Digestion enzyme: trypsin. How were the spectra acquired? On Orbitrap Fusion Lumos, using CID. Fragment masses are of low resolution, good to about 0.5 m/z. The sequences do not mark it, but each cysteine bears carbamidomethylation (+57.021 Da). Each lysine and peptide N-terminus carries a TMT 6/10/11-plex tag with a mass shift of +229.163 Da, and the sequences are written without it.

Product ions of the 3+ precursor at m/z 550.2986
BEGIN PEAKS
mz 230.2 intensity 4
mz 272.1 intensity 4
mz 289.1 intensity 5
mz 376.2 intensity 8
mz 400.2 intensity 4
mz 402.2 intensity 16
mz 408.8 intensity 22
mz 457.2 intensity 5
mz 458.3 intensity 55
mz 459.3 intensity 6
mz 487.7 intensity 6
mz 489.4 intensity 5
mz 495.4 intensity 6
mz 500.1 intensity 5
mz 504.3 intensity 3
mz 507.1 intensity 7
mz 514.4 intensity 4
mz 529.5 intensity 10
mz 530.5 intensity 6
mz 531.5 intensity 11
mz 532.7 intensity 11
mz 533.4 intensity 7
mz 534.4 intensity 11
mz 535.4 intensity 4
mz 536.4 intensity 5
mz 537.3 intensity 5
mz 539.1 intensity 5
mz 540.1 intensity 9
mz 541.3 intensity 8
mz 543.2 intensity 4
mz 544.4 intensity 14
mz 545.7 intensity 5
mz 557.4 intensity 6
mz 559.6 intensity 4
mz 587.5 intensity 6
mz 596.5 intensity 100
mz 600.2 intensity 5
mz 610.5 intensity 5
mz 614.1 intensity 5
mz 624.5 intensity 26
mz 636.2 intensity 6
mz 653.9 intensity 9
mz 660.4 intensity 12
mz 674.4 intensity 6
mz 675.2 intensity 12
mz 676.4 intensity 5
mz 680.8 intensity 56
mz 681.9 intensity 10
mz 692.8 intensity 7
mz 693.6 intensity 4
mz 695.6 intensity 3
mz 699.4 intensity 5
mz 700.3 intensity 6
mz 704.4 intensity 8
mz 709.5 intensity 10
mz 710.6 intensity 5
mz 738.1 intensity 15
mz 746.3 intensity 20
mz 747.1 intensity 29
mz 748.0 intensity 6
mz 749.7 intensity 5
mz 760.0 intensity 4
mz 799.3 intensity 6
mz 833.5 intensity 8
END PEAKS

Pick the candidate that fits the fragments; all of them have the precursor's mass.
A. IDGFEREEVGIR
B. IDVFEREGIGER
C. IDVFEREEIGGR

IDVFEREEIGGR (C). Per candidate, the matched b and y ions number 5 for A, 12 for B and 17 for C.

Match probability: 99%
Labelled peaks:
y3: 289.1
y4: 402.2
y6: 660.4
y7(2+): 408.8
y10(2+): 596.5
y11(2+): 653.9
b2: 458.3
b3: 557.4
b4: 704.4
b5: 833.5
b6(2+): 495.4
b8(2+): 624.5
b9(2+): 680.8
b10(2+): 709.5
b11(2+): 738.1
p-18(3+): 544.4
b2 iso1: 459.3